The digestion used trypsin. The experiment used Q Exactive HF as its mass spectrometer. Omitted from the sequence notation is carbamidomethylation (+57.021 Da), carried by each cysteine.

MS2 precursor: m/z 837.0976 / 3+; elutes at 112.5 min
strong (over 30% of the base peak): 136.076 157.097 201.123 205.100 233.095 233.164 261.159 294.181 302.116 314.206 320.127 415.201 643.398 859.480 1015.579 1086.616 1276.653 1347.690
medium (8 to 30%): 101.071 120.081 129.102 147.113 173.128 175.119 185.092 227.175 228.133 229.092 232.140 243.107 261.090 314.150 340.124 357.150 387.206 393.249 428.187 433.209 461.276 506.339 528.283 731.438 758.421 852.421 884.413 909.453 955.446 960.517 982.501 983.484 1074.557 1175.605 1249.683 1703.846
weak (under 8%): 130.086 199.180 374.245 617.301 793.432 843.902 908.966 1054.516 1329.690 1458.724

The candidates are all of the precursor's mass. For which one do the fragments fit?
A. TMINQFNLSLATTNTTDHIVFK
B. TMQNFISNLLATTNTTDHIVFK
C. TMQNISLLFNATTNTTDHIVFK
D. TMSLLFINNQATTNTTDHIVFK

Answer: D, TMSLLFINNQATTNTTDHIVFK.

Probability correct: 0.99
Ions assigned:
ion	m/z
immonium Q	101.071
immonium F	120.081
y1-H2O	129.102
y1-NH3	130.086
y1	147.113
int(SL-CO)	173.128
int(LL-CO)	199.180
int(SL)	201.123
a2	205.100
int(LL)	227.175
int(IN)	228.133
int(NN)	229.092
b2	233.095
int(LF-CO)	233.164
int(NQ)	243.107
int(LF)	261.159
y2	294.181
b3-H2O	302.116
int(SLL)	314.206
b3	320.127
int(NNQ)	357.150
int(LLF)	374.245
y3	393.249
b4-H2O	415.201
int(NNQA)	428.187
b4	433.209
int(SLLF)	461.276
b5-H2O	528.283
y5	643.398
y6	758.421
y15-NH3 2+	843.902
y15 2+	852.421
y16 2+	908.966
y8	960.517
y17 2+	982.501
y9	1074.557
y10	1175.605
y11	1276.653
y12-H2O	1329.690
y12	1347.690
y13-NH3	1458.724
y15	1703.846